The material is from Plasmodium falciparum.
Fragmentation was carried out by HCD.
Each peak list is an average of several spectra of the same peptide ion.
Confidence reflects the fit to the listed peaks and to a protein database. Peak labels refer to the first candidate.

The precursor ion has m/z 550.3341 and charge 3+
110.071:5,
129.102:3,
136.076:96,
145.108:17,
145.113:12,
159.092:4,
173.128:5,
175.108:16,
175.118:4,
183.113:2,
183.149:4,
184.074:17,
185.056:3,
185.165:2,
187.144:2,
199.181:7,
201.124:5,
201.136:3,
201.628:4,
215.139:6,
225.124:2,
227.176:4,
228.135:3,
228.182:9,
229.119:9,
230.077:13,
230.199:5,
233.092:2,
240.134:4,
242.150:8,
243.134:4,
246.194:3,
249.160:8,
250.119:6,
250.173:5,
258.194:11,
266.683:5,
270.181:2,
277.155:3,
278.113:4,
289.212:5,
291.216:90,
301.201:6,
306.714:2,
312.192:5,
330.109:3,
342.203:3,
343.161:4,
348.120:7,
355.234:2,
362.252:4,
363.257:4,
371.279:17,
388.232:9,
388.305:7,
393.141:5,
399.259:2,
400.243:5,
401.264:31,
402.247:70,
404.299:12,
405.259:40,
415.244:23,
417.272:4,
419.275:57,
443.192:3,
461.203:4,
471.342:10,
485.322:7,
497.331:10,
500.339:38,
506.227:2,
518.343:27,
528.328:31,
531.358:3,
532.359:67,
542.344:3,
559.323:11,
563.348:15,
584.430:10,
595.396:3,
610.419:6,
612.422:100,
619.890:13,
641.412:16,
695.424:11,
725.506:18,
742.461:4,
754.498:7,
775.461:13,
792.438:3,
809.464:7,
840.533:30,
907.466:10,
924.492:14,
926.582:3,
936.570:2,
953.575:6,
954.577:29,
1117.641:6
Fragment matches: [(136.076, "imm(Y)"), (145.108, "tag ion"), (199.181, "internal II-CO"), (201.124, "internal ID-CO"), (201.628, "y2-NH3²⁺"), (227.176, "internal II"), (229.119, "internal ID"), (230.077, "internal DN"), (230.199, "a1"), (242.150, "internal LQ"), (249.160, "internal YL-CO"), (250.119, "internal NY-CO"), (258.194, "b1"), (266.683, "y3²⁺"), (277.155, "internal YL"), (278.113, "internal NY"), (291.216, "y1"), (342.203, "internal IID"), (343.161, "internal IDN"), (355.234, "internal LQI"), (371.279, "b2"), (393.141, "internal DNY"), (401.264, "y2-H2O"), (402.247, "y2-NH3"), (419.275, "y2"), (471.342, "a3"), (506.227, "internal IDNY"), (532.359, "y3"), (584.430, "a4"), (595.396, "b4-NH3"), (612.422, "b4"), (695.424, "y4"), (725.506, "b5"), (792.438, "y5-NH3"), (809.464, "y5"), (840.533, "b6"), (907.466, "y6-NH3"), (924.492, "y6"), (926.582, "a7"), (936.570, "b7-H2O"), (954.577, "b7"), (1117.641, "b8")]
Best match: (itraq4)-ILQIIDNYLQK(itraq4)
Est. probability: 0.99
Next best: none
Elemental formula: C71[13C]6H129N17[15N]2O20
Stretches of unproven order: Q3-I4